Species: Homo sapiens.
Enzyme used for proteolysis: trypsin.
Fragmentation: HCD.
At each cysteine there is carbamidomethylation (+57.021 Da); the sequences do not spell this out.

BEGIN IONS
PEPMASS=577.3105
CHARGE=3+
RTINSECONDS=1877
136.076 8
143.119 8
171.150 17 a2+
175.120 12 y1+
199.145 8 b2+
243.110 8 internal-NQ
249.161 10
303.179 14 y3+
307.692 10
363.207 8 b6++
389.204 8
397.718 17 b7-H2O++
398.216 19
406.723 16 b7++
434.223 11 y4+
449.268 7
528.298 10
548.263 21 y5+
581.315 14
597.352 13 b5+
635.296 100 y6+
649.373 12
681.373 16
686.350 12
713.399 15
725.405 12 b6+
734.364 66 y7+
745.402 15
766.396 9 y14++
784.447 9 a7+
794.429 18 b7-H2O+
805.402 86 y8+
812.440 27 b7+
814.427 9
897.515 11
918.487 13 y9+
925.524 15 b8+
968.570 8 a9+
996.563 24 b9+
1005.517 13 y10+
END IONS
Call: VVRNQQSLAVSNMGAR [0.99]
PTMs: none
Calculated monoisotopic mass: 1728.9053 Da
Precursor error: +2.5 ppm
Share of listed intensity explained: 75%
Species: Homo sapiens
Order taken from the database: R3-Q5, G14-A15